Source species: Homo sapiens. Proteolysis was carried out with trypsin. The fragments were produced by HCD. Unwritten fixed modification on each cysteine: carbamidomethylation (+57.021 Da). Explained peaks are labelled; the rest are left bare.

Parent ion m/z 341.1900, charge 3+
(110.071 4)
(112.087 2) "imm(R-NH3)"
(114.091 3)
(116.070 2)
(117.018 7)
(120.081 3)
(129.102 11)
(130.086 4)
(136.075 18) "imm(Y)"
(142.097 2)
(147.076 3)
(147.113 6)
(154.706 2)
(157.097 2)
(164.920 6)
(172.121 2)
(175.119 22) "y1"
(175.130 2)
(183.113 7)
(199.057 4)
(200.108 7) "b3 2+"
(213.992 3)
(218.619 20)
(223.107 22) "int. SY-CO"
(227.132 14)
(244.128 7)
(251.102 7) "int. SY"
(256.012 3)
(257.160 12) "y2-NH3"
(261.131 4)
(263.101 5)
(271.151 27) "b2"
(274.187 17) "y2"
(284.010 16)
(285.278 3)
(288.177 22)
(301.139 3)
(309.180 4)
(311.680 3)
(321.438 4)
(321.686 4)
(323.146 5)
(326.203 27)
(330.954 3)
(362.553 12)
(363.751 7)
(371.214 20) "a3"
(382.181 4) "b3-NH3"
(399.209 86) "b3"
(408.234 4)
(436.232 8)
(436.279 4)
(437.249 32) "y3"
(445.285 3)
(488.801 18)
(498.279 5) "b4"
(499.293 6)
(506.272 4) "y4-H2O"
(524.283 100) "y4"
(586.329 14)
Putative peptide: RNQVSYVR
Match confidence: 99%
Next best: none in contention
PTMs: none
Formula: C43H72N16O13
Precursor error: +1.7 ppm
Share of listed intensity explained: 56%
Backbone bonds with an ion: 6 of 7
Source protein: Uncharacterized protein KIAA1143 (KIAA1143, Q96AT1)
Protein positions: 4-11
Protein's organism: Homo sapiens
Precursor neutral mass: 1020.548 Da
Order not fixed by the main ion series: R1-N2